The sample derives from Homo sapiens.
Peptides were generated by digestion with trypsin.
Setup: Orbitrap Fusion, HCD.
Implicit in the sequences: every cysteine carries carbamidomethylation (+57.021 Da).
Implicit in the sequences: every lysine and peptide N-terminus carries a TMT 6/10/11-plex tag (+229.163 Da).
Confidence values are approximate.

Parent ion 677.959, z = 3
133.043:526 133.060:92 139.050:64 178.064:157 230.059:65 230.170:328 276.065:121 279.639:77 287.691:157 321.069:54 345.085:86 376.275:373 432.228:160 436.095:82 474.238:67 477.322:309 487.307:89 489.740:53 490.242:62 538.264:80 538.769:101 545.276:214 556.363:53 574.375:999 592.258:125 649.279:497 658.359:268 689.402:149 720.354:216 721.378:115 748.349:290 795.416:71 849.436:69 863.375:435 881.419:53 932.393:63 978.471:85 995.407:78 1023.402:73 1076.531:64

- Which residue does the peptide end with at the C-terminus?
  Lysine (K).

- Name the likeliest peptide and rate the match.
  SDCGVDCCCDPTK (99%)

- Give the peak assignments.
  376.275 (y1), 477.322 (y2), 574.375 (y3), 287.691 (y3++), 689.402 (y4), 849.436 (y5), 432.228 (b2), 592.258 (b3), 649.279 (b4), 748.349 (b5), 863.375 (b6), 1023.402 (b7), 556.363 (y3-H2O), 720.354 (a5), 995.407 (a7), 276.065 (internal-DC), 321.069 (internal-CC), 436.095 (internal-DCC), 133.043 (C(cam) immonium), 230.170 (tag ion)

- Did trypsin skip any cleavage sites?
  None were missed.

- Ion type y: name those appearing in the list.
  y1, y2, y3, y4 and y5.

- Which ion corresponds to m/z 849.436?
  m/z 849.436, ion y5, the last 5 residues (CDPTK), charge 1+.